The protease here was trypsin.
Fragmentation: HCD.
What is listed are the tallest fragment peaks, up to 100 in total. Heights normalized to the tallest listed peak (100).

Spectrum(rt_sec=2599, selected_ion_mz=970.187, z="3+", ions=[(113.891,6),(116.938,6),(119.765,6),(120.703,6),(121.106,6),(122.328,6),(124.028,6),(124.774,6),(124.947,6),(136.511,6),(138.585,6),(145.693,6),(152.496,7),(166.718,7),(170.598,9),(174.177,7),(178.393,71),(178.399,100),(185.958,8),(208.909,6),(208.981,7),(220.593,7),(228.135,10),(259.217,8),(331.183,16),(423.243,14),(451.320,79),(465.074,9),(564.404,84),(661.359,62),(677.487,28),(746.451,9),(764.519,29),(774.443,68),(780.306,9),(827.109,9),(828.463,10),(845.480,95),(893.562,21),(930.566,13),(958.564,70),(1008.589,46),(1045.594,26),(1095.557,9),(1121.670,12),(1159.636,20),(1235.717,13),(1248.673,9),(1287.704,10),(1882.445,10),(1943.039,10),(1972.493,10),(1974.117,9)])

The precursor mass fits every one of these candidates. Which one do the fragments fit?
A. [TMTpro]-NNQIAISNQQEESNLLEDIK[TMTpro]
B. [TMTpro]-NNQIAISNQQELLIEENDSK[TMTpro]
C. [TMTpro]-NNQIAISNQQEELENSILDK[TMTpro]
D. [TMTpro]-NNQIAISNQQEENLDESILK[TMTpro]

D; [TMTpro]-NNQIAISNQQEENLDESILK[TMTpro].

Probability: 0.99
Peak identities: 845.48 (b5) | 564.40 (y2) | 451.32 (y1) | 958.56 (b6) | 774.44 (b4) | 661.36 (b3) | 1008.59 (y6) | 764.52 (y4) | 677.49 (y3) | 1045.59 (b7) | 893.56 (y5) | 1159.64 (b8) | 930.57 (a6) | 1235.72 (y8) | 1121.67 (y7) | 228.14 (NL internal) | 1287.70 (b9) | 746.45 (a4)